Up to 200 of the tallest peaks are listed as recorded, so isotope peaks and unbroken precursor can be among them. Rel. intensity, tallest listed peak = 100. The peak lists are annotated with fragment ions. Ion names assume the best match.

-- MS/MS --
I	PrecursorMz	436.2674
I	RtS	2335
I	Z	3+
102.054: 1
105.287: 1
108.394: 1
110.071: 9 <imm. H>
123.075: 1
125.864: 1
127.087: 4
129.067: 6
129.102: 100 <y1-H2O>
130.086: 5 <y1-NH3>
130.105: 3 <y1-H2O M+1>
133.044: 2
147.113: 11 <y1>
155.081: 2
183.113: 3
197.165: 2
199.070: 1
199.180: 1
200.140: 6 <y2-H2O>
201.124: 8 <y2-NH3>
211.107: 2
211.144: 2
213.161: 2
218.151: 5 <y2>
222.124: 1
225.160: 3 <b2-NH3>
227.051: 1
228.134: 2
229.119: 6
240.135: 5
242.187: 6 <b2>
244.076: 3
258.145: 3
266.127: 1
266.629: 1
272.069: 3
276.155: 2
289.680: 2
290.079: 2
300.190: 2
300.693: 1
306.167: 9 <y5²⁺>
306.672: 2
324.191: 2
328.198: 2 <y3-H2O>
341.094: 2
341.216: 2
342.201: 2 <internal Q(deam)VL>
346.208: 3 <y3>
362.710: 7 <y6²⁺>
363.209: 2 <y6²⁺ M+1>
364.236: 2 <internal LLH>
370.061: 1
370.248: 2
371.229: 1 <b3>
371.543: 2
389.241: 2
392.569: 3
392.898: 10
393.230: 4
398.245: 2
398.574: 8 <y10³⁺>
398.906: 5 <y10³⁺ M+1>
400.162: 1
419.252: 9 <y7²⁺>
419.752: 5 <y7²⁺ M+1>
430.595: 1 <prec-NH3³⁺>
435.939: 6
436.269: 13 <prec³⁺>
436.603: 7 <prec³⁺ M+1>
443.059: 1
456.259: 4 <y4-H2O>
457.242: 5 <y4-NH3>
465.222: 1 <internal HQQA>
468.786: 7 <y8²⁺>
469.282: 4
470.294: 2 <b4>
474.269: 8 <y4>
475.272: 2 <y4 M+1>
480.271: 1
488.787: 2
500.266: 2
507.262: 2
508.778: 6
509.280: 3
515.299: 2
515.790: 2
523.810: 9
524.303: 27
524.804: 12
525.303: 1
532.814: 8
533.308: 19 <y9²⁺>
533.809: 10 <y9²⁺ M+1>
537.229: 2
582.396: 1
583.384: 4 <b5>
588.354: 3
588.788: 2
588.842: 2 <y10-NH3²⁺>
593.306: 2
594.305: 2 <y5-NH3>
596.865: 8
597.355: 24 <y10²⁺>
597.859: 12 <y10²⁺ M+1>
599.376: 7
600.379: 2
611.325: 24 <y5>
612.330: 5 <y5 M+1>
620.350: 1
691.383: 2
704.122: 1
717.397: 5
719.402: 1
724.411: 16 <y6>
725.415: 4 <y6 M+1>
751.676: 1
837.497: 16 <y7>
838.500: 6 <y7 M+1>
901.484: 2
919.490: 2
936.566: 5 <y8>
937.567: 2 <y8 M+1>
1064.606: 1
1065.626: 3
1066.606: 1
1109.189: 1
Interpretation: LKQ(deam)VLLHQQAK [very high, 99%]
Modifications: deamidation on Q3; Monoisotopic mass: 1305.7769 Da; Precursor mass error: +2.7 ppm; Explained intensity: 64%; Source protein: Lactotransferrin (LTF, P02788)

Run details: The material is from Homo sapiens. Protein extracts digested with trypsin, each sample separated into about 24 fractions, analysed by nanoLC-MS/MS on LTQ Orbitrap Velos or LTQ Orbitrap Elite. The enzyme used for digestion was trypsin. Spectra were acquired by HCD fragmentation.